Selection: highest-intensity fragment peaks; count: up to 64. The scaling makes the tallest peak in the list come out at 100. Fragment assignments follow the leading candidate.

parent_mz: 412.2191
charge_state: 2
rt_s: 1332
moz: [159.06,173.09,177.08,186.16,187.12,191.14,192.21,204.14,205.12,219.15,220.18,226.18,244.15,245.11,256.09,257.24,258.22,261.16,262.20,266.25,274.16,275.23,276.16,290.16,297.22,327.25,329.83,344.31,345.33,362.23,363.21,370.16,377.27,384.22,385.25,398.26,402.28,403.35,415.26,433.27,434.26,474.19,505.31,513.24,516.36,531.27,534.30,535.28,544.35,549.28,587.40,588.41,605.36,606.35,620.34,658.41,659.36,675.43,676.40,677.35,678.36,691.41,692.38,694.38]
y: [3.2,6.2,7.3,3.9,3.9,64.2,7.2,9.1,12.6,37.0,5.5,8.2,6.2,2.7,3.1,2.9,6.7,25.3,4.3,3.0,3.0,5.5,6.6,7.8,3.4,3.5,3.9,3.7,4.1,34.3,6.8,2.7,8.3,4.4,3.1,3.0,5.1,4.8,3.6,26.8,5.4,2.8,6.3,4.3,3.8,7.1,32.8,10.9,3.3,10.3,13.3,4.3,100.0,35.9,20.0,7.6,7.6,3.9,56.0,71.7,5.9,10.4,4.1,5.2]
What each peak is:
204.14: y2
261.16: y3
362.23: y4
433.27: y5
534.30: y6
605.36: y7
676.40: y8
219.15: b2
290.16: b3
620.34: b7
677.35: b8
186.16: y2-H2O
187.12: y2-NH3
244.15: y3-NH3
344.31: y4-H2O
415.26: y5-H2O
516.36: y6-H2O
587.40: y7-H2O
658.41: y8-H2O
191.14: a2
535.28: y6 13C
606.35: y7 13C
678.36: b8 13C
Match: FAATATGGK
Match confidence: almost certain, 99%
Error: +0.1 ppm; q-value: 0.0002; Precursor neutral mass: 822.424 Da; Order not shown by the fragments: none

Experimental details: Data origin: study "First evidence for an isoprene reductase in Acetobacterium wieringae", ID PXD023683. Conditions of this sample: organism: enrichment culture (Acetobacterium wieringae and Comamonas sp.); material: cells; medium: H2/bicarbonate minimal medium; treatment: no isoprene; time: 10 days. Cleavage enzyme: trypsin. Spectra were recorded on Orbitrap Fusion Lumos using HCD fragmentation. Expect fragment mass errors of up to 0.5 m/z.